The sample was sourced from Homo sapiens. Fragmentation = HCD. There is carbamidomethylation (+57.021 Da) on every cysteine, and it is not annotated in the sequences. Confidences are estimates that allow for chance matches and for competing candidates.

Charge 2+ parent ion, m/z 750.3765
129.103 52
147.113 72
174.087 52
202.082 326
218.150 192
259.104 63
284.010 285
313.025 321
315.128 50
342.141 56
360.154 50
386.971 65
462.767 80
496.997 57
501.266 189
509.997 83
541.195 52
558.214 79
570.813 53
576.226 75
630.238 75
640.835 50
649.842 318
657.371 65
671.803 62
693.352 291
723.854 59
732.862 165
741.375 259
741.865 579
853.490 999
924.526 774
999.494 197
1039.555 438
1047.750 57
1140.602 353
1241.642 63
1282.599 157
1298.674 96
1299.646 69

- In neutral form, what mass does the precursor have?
  A neutral mass of 1498.738 Da follows from (m/z − 1.00728) × 2.

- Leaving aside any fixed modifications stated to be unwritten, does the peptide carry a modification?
  No modification to report.

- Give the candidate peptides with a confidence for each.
  1. NSGTTDAPVRPGEAK [99%]

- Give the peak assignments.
  147.11 → y1 +K
218.15 → y2 +A
501.27 → y5 +PGE
657.37 → y6 +R
853.49 → y8 +PV
924.53 → y9 +A
462.77 → y9(2+)
1039.56 → y10 +D
1140.60 → y11 +T
1241.64 → y12 +T
1298.67 → y13 +G
649.84 → y13(2+)
693.35 → y14(2+) +S
202.08 → b2 +NS
259.10 → b3 +G
360.15 → b4 +T
576.23 → b6 +TD
999.49 → b10
1282.60 → b13 +PGE
129.10 → y1-H2O
640.84 → y13-H2O(2+)
342.14 → b4-H2O
558.21 → b6-H2O
630.24 → b7-NH3
174.09 → a2
741.38 → p-H2O(2+)
741.87 → p-NH3(2+)

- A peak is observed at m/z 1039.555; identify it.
  For m/z 1039.555, the assignment is y10: the last 10 residues (DAPVRPGEAK), charge 1+.

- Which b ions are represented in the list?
  b2, b3, b4, b6, b10 and b13.